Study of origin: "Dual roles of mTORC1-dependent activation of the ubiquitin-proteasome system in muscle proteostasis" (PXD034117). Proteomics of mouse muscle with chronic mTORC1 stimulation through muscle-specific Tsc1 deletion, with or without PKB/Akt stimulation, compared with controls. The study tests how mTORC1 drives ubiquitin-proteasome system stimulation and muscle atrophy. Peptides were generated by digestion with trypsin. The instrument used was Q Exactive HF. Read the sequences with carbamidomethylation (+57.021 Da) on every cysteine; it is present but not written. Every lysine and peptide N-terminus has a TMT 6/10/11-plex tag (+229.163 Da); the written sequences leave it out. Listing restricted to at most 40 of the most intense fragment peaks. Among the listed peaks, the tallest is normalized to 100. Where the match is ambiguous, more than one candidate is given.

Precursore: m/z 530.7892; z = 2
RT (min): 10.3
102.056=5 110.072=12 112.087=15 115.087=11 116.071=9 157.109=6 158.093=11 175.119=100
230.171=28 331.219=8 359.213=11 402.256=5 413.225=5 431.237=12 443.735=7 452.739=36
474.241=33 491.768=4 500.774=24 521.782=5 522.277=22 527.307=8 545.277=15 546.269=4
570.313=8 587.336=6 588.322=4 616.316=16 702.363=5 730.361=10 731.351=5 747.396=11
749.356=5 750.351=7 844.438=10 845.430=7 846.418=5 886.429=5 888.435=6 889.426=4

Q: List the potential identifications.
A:
1. EDAANRR | almost certain

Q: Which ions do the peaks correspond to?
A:
175.119: y1
474.241: b2
230.171: intact tag
522.277: parent-NH3^2
616.316: b4
112.087: immonium R-NH3
545.277: b3
158.093: y1-NH3
359.213: b1
730.361: b5
331.219: y2
570.313: y5-NH3
443.735: b6^2
157.109: y1-H2O
587.336: y5
521.782: parent-H2O^2
702.363: y6
102.056: immonium E
413.225: internal AANR
588.322: a4

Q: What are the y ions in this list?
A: y1, y2, y5 and y6.

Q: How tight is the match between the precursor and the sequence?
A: The theoretical value, m/z 530.7885, yields a relative error of +1.4 ppm.

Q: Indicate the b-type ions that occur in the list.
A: b1, b2, b3, b4, b5 and b6.

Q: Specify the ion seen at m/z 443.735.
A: That peak, m/z 443.735, is b6^2: the first 6 residues (EDAANR), charge 2+.